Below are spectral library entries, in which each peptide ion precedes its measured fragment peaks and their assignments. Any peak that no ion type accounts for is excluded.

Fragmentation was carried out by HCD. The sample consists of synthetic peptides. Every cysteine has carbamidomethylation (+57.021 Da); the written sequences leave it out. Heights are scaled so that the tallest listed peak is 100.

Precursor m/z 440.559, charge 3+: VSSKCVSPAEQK
129.10|15 [y1-18]
147.11|4 [y1]
159.11|14 [a2]
169.10|3 [b2-18]
187.11|15 [b2]
216.13|6 [internal SK]
257.16|4 [y2-18]
258.14|7 [y2-17]
275.17|11 [y2]
286.66|30 [y5^2]
298.14|5 [internal PAE]
330.17|5 [y6^2]
365.68|3 [b7-18^2]
374.69|8 [b7^2]
386.20|6 [y3-18]
404.21|5 [y3]
426.20|7 [internal PAEQ]
463.20|5 [internal SSKC]
475.25|14 [y4]
523.77|8 [y9^2]
534.27|10 [a5]
544.25|4 [b5-18]
558.28|3 [y10-18^2]
562.27|20 [b5]
567.28|25 [y10^2]
572.30|100 [y5]
601.80|7 [y11-18^2]
610.80|73 [y11^2]
659.34|22 [y6]
661.33|12 [b6]
748.37|6 [b7]
758.40|7 [y7]
918.44|13 [y8]
How sure: 99%

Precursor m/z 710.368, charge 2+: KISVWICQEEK
129.10|86 [y1-18]
130.09|3 [y1-17]
147.11|10 [y1]
242.19|26 [b2]
258.14|6 [y2-18]
276.15|19 [y2]
329.22|7 [b3]
400.29|6 [a4]
405.20|4 [y3]
428.28|25 [b4]
533.26|7 [y4]
614.38|13 [b5]
646.32|7 [y10^2]
693.28|32 [y5]
701.37|41 [parent-18^2]
701.86|100 [parent-17^2]
727.45|19 [b6]
806.37|24 [y6]
887.48|4 [b7]
992.45|60 [y7]
1091.53|18 [y8]
1144.57|18 [b9]
1178.55|93 [y9]
1273.61|14 [b10]
1291.63|37 [y10]
How sure: 99%

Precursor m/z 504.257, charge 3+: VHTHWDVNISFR
159.09|20 [Imm-W]
175.12|7 [y1]
237.13|25 [b2]
239.11|15 [internal HT]
322.19|7 [y2]
331.16|7 [b5^2]
379.67|13 [b6-18^2]
388.68|100 [b6^2]
409.22|73 [y3]
438.21|22 [b7^2]
471.23|26 [y11^3]
475.24|17 [b4]
486.23|9 [b8-18^2]
486.72|7 [b8-17^2]
495.23|39 [b8^2]
498.26|15 [parent-18^3]
498.58|46 [parent-17^3]
510.25|8 [y8-17^2]
522.30|41 [y4]
540.22|8 [internal THWD]
629.31|7 [y10-17^2]
636.35|67 [y5]
637.82|23 [y10^2]
706.35|10 [y11^2]
735.42|22 [y6]
776.35|18 [b6]
850.44|16 [y7]
875.42|7 [b7]
989.46|11 [b8]
1036.52|9 [y8]
How sure: 99%